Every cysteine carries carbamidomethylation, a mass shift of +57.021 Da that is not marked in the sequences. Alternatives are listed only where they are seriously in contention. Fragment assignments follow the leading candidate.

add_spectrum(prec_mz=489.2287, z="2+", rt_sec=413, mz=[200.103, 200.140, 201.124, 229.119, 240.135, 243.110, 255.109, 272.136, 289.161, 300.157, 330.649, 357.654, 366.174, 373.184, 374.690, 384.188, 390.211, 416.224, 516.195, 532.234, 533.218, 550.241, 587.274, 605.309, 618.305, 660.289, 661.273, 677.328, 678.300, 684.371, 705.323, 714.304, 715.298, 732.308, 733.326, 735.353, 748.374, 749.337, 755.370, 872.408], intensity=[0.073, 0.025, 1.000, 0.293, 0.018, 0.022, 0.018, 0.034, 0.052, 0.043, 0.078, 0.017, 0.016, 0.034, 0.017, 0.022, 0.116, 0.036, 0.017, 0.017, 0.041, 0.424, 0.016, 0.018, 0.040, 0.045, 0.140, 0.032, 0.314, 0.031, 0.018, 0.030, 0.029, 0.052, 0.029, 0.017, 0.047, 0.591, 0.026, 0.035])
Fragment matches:
289.16,y2
390.21,y3
550.24,y4
678.30,y5
749.34,y6
229.12,b2
300.16,b3
272.14,y2-NH3
373.18,y3-NH3
532.23,y4-H2O
533.22,y4-NH3
660.29,y5-H2O
661.27,y5-NH3
330.65,y5-H2O 2+
732.31,y6-NH3
201.12,a2
200.10,AQ internal
Sequence: DLAQCTNR (secure)
Share of listed intensity explained: 85% | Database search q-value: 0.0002 | Protein: Apolipoprotein B-100-like (LOC128200724, A0ABM3MIR2) | Species: Galleria mellonella | Neutral mass: 976.443 Da | Order taken from the database: D1-L2, N7-R8

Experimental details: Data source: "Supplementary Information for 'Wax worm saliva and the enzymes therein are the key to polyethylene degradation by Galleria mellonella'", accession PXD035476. Organism of origin: Galleria mellonella. Experimental condition: material: saliva; time: larva; medium: beeswax. Cleaved with trypsin. The instrument in this experiment was Q Exactive HF.